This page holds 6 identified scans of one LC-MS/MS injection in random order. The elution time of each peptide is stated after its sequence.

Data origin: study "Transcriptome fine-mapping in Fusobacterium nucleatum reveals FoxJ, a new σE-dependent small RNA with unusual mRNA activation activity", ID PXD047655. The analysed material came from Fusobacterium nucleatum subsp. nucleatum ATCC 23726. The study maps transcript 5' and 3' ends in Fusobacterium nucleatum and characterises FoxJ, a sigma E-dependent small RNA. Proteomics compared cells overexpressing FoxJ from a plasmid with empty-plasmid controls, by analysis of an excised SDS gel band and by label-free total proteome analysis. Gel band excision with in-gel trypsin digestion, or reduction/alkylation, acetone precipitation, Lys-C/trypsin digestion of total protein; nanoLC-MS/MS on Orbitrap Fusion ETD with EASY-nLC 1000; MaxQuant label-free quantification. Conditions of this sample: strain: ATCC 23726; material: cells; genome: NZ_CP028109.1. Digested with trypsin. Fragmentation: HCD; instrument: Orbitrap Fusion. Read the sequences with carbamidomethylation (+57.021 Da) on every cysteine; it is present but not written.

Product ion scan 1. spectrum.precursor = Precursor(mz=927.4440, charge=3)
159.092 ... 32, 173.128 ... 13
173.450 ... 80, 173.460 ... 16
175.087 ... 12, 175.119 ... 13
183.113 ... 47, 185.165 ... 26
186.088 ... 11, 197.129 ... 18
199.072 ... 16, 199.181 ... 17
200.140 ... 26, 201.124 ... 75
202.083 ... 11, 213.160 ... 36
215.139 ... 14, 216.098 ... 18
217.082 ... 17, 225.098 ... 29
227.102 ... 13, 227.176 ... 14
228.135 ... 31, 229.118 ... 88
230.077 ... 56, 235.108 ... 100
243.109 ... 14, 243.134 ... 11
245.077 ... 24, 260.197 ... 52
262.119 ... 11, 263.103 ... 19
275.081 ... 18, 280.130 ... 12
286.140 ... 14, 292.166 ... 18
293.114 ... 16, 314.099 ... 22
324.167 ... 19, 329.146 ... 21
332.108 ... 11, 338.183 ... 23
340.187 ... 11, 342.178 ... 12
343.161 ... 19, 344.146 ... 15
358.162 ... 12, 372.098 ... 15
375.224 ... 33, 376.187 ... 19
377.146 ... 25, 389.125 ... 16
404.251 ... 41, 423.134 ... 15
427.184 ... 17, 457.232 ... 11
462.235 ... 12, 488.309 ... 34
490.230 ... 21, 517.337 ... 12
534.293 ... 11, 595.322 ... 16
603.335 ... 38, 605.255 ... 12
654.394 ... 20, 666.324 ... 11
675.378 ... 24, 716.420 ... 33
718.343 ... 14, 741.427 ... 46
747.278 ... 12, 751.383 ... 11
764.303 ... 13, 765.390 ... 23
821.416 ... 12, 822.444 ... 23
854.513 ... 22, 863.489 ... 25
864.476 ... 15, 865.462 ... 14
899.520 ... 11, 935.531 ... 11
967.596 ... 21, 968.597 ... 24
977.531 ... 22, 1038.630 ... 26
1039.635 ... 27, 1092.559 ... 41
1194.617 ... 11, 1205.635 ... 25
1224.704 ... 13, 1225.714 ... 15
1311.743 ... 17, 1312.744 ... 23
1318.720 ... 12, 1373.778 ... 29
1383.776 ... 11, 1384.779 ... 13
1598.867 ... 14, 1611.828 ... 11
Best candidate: DFCNNLDYKYELIDNFLDIDLK (confidence 0.99)
Marked peaks: 235.108 a2 | 260.197 y2 | 1092.559 y9 | 603.335 y5 | 488.309 y4 | 375.224 y3 | 716.420 y6 | 377.146 DNF internal | 1205.635 y10 | 863.489 y7 | 977.531 y8 | 490.230 IDNF internal | 263.103 b2 | 376.187 FLD internal | 343.161 NLD internal | 389.125 CNN internal | 423.134 b3 | 344.146 DID internal | 764.303 b6 | 747.278 b6-NH3 | 342.178 NNL internal | 1318.720 y11 | 534.293 KYEL internal | 457.232 LDID internal
Retention time: 131.5 min

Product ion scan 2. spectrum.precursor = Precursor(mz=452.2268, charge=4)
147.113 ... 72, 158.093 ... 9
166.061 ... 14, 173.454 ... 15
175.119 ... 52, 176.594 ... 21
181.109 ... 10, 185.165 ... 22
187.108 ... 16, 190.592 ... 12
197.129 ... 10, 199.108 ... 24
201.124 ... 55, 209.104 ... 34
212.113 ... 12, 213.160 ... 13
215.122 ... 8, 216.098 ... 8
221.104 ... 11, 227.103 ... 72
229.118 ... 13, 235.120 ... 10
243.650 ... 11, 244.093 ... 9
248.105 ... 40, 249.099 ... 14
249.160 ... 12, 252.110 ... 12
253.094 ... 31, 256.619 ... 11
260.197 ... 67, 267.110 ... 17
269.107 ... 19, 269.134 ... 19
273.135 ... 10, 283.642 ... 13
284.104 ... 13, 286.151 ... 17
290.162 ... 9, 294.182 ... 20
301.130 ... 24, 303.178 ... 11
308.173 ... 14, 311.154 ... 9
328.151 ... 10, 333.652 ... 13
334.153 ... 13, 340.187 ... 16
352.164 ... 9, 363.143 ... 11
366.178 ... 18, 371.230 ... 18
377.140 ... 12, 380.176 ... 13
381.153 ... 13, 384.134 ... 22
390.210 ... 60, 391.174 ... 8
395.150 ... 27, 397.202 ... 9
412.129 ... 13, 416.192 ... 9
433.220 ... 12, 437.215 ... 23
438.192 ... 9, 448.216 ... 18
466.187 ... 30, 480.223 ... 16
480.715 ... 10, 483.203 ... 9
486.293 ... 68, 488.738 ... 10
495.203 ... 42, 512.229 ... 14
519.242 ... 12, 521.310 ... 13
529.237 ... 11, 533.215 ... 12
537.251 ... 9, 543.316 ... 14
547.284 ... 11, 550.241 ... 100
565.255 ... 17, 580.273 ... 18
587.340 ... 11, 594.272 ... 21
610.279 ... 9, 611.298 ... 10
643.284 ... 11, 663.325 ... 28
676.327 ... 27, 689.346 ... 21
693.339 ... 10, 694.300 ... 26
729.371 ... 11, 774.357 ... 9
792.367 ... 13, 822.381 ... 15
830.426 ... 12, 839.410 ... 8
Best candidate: KMHDVVEHNETPELK (confidence 0.99)
Marked peaks: 147.113 y1 | 486.293 y4 | 260.197 y2 | 495.203 b4-NH3 | 248.105 b4-NH3²⁺ | 199.108 b3²⁺ | 384.134 MHD internal | 594.272 b5-NH3 | 371.230 y3-H2O | 366.178 y9³⁺ | 340.187 PEL internal | 480.223 b8-NH3²⁺ | 822.381 b7-NH3 | 512.229 b4 | 380.176 b3-NH3 | 381.153 EHN internal | 190.592 b3-NH3²⁺ | 830.426 y7 | 587.340 y5 | 363.143 EHN-H2O internal | 243.650 y4²⁺ | 256.619 b4²⁺ | 328.151 ETP internal | 693.339 b6-NH3 | 488.738 b8²⁺ | 611.298 b5 | 483.203 MHDV internal | 537.251 b9-NH3²⁺ | 397.202 b3 | 610.279 b10²⁺ | 352.164 HDV internal | 839.410 b7
Looks chimeric with: CPHAVELCSQR (3+), giving 175.119 y1 | 303.178 y2 | 390.210 y3 | 395.150 b3 | 466.187 b4 | 550.241 y4 | 565.255 b5 | 663.325 y5 | 694.300 b6 | 792.367 y6
Retention time: 40.5 min

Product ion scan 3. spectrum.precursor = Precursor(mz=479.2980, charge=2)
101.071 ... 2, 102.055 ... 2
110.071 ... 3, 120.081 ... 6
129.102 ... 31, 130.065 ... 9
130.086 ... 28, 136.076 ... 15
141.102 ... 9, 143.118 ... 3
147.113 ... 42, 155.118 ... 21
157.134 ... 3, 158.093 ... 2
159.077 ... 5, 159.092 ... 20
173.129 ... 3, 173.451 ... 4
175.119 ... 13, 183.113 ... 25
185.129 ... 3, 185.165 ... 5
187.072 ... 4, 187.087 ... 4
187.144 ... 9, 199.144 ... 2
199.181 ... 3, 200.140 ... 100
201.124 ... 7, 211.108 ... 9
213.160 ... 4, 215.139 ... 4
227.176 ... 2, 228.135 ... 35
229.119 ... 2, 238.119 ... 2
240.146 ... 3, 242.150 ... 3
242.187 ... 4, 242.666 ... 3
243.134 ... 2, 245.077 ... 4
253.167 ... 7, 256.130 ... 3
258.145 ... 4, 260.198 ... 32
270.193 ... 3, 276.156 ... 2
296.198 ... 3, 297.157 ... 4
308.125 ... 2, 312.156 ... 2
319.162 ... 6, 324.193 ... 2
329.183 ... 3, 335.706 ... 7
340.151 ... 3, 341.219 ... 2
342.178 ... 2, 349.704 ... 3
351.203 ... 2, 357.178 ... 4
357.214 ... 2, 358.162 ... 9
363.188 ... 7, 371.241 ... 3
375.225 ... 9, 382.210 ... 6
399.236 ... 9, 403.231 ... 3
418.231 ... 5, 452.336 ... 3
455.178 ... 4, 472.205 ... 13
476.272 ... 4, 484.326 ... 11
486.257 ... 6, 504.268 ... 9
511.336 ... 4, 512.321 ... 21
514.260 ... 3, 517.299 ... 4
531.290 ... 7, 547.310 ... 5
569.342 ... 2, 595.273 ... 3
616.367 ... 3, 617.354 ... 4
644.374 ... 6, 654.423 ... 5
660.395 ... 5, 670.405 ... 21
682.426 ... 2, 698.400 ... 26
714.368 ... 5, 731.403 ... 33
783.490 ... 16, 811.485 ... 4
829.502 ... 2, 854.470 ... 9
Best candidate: LREIWLK (confidence 0.98)
Marked peaks: 147.113 y1 | 260.198 y2 | 129.102 y1-H2O | 130.086 y1-NH3 | 698.400 b5 | 512.321 b4 | 670.405 a5 | 159.092 immonium W | 783.490 a6 | 484.326 a4 | 399.236 b3 | 253.167 b2-NH3 | 382.210 b3-NH3 | 811.485 b6 | 242.187 y2-H2O | 371.241 a3 | 270.193 b2 | 349.704 b5²⁺ | 102.055 immonium E
Looks chimeric with: NLSIQLDR (2+), giving 175.119 y1 | 228.135 b2 | 403.231 y3 | 531.290 y4 | 644.374 y5 | 731.403 y6
Retention time: 68.1 min

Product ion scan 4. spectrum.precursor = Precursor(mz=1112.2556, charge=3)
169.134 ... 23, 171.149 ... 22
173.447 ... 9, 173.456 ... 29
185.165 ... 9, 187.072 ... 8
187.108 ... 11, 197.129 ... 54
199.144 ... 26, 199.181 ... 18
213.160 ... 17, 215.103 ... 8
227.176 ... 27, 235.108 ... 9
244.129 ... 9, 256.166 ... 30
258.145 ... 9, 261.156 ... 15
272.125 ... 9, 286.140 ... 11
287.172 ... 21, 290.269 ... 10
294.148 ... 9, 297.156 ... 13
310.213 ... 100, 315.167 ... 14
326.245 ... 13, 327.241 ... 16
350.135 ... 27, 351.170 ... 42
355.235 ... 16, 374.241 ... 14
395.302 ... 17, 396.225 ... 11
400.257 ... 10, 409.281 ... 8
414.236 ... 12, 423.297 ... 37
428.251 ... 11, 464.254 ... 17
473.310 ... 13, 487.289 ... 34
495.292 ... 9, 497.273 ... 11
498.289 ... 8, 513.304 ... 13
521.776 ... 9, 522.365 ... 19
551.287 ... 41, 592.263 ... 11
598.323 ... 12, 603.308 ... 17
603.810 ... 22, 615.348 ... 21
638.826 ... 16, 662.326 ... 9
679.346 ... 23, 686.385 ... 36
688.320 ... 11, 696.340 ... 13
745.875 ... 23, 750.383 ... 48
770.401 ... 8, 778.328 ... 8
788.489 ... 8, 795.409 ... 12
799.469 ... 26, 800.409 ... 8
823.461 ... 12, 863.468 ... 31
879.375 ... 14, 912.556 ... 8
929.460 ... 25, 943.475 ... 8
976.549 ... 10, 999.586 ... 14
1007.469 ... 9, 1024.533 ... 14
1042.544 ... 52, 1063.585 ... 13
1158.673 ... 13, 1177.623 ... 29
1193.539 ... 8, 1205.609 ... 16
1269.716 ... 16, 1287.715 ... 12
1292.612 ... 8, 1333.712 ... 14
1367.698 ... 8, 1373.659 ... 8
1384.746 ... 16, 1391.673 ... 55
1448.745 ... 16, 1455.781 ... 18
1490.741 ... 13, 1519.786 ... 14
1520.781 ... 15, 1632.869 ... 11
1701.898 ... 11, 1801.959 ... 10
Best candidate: VVGVSATGEELYADVVILADGVNSLLAQSLGM(ox)K (confidence 0.99)
Marked peaks: 1391.673 b14 | 1042.544 b11 | 750.383 y7 | 351.170 y3 | 551.287 y5 | 686.385 y7-CH4SO | 487.289 y5-CH4SO | 863.468 y8 | 256.166 b3 | 1177.623 y11 | 350.135 YAD internal | 799.469 y8-CH4SO | 199.144 b2 | 929.460 b10 | 679.346 y6 | 171.149 a2 | 615.348 y6-CH4SO | 287.172 y3-CH4SO | 1455.781 y15-CH4SO | 464.254 y4 | 355.235 b4 | 1269.716 y13-CH4SO | 1384.746 y14-CH4SO | 1205.609 b12 | 327.241 a4 | 1448.745 y14 | 1520.781 y15 isotope | 1333.712 y13 | 315.167 NSL internal | 1024.533 b11-H2O | 1519.786 y15 | 999.586 y10-CH4SO | 1063.585 y10 | 297.156 NSL-H2O internal | 326.245 VIL internal | 513.304 b6 | 1490.741 b15 | 414.236 VNSL internal | 428.251 NSLL internal | 286.140 ADV internal | 1632.869 y16 | 976.549 y9 | 400.257 y4-CH4SO | 258.145 VSA internal | 495.292 b6-H2O | 244.129 GVS internal | 294.148 y2 | 272.125 DGV internal | 912.556 y9-CH4SO | 800.409 b9 | 1373.659 b14-H2O
Retention time: 135.3 min

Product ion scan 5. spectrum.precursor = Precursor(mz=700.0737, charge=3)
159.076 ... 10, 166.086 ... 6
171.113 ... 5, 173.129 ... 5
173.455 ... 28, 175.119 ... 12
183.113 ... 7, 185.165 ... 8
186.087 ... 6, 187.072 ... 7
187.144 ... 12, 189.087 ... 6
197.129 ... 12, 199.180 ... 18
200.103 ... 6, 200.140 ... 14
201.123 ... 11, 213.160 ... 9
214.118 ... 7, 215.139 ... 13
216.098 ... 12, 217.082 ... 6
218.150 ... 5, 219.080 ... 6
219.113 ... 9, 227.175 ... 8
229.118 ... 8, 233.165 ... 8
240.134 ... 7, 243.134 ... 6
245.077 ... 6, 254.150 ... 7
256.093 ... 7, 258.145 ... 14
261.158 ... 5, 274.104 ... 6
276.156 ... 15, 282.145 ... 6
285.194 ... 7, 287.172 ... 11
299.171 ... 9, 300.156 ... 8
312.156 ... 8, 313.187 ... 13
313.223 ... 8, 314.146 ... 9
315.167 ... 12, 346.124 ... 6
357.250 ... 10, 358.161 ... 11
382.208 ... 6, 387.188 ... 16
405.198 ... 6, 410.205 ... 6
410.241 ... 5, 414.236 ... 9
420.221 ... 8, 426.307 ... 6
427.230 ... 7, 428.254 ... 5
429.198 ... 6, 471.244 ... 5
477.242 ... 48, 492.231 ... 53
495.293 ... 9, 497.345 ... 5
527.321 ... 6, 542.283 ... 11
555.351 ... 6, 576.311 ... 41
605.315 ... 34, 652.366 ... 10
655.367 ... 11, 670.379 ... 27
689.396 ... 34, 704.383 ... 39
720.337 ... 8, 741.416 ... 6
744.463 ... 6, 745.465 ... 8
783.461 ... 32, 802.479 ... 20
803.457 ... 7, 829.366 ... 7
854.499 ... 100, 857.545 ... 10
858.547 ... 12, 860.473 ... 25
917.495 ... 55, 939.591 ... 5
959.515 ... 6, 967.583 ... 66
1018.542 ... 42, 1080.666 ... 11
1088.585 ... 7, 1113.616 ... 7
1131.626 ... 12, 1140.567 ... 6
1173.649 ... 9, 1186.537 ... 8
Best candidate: KAILEDIAILTGGVVISEEK (confidence 0.99)
Marked peaks: 854.499 b8 | 967.583 b9 | 917.495 y9 | 492.231 y4 | 1018.542 y10 | 704.383 y6 | 605.315 y5 | 783.461 b7 | 670.379 b6 | 860.473 y8 | 199.180 IL-CO internal | 387.188 y3-H2O | 276.156 y2 | 200.140 b2 | 258.145 y2-H2O | 313.187 GGVV internal | 215.139 LT internal | 187.144 LT-CO internal | 197.129 LT-H2O internal | 315.167 TGGV internal | 1131.626 y11 | 216.098 TGG internal | 1080.666 b10 | 201.123 IS internal | 358.161 LED internal | 652.366 b6-H2O | 159.076 TG internal | 213.160 VI internal | 185.165 VI-CO internal | 229.118 DI internal | 227.175 IL internal | 300.156 DIA internal | 313.223 b3 | 1113.616 y11-H2O | 183.113 b2-NH3 | 803.457 y7 | 214.118 GGV internal | 426.307 b4 | 555.351 b5 | 189.087 SE-CO internal | 243.134 LE internal | 405.198 y3 | 217.082 SE internal | 346.124 SEE internal | 429.198 EDIA internal | 245.077 ED internal | 939.591 a9 | 173.129 IS-CO internal | 471.244 ILED internal
Looks chimeric with: DASLEANQIDEILLVGGSTR (3+), giving 175.119 y1 | 187.072 b2 | 274.104 b3 | 420.221 y4 | 477.242 y5 | 576.311 y6 | 689.396 y7 | 802.479 y8 | 829.366 b8
Retention time: 122.7 min

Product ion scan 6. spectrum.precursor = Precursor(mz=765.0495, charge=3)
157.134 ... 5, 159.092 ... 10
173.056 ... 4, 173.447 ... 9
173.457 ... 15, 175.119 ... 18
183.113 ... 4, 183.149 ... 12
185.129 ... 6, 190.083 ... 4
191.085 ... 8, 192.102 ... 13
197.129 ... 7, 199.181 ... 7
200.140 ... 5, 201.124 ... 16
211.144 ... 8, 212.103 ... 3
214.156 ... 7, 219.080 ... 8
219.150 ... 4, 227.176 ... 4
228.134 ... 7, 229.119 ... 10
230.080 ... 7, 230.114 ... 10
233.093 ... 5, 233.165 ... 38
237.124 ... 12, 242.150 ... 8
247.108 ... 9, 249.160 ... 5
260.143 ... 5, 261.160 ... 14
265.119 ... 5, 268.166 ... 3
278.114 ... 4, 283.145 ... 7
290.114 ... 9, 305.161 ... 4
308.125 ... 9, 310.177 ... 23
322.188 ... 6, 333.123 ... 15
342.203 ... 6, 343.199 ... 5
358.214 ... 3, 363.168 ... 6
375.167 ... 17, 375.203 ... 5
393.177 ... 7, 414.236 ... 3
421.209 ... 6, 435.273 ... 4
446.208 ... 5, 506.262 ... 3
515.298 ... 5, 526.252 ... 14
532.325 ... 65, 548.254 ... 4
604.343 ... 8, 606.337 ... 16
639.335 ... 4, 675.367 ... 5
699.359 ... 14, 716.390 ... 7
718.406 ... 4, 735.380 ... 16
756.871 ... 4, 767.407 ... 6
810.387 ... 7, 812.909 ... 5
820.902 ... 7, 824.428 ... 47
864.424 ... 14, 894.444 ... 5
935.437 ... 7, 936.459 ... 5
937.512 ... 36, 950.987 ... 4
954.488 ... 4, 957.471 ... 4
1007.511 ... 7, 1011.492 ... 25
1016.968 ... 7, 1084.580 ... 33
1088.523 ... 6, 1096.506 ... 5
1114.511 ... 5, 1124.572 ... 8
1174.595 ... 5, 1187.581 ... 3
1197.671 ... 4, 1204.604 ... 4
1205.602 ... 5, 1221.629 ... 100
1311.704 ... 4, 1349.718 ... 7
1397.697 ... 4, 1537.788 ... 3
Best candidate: YTQLYSGMKPIFEEGNIFR (confidence 0.99)
Marked peaks: 1221.629 y10 | 1011.492 y8 | 175.119 y1 | 375.167 b3-H2O | 606.337 y5 | 735.380 y6 | 864.424 y7 | 237.124 a2 | 308.125 YSG internal | 247.108 b2-H2O | 290.114 YSG-H2O internal | 1124.572 y9 | 393.177 b3 | 1349.718 y11 | 322.188 y2 | 421.209 LYSG internal | 894.444 y15²⁺ | 675.367 y11²⁺ | 265.119 b2 | 375.203 NIF internal | 812.909 y14²⁺ | 343.199 TQL internal | 1205.602 y10-NH3 isotope | 1204.604 y10-NH3 | 305.161 y2-NH3 | 435.273 y3 | 950.987 y16²⁺ | 358.214 PIF internal | 506.262 b4 | 1537.788 y13
Looks chimeric with: SMNLFLGYTVAASR (2+), giving 219.080 b2 | 333.123 b3 | 446.208 b4 | 604.343 y6 | 767.407 y7 | 824.428 y8 | 937.512 y9 | 1084.580 y10 | 1197.671 y11 | 1311.704 y12
Retention time: 105.5 min